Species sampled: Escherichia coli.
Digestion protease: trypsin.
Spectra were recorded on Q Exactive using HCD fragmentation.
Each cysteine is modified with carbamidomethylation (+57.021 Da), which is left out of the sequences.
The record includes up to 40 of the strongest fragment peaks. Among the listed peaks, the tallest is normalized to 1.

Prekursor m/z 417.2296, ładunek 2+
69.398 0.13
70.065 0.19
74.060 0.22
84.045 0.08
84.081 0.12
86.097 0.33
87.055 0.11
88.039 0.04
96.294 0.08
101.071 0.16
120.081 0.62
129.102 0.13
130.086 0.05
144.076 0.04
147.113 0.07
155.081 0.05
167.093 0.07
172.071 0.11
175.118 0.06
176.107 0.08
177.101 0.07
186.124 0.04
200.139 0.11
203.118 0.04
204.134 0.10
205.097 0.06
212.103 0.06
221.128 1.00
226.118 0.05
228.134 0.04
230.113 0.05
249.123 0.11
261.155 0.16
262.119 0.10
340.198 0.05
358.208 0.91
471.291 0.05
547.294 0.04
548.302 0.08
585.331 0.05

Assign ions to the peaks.
221.128 is a2 | 358.208 is y4 | 120.081 is immonium F | 86.097 is immonium L/I | 74.060 is a1 | 70.065 is immonium P | 261.155 is y3 | 129.102 is y1-H2O | 84.081 is immonium K-NH3 | 87.055 is immonium N | 200.139 is NI-CO internal | 249.123 is b2 | 262.119 is FN internal | 204.134 is y2 | 147.113 is y1 | 212.103 is PGG internal | 585.331 is y6 | 155.081 is PG internal | 340.198 is y4-H2O | 471.291 is y5 | 130.086 is y1-NH3 | 186.124 is y2-H2O | 228.134 is NI internal

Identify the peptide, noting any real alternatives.
TFNIPGGK [0.99]

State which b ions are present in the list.
b2.

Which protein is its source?
Glutamate/gamma-aminobutyrate antiporter (gadC, P58229), residues 402 to 409.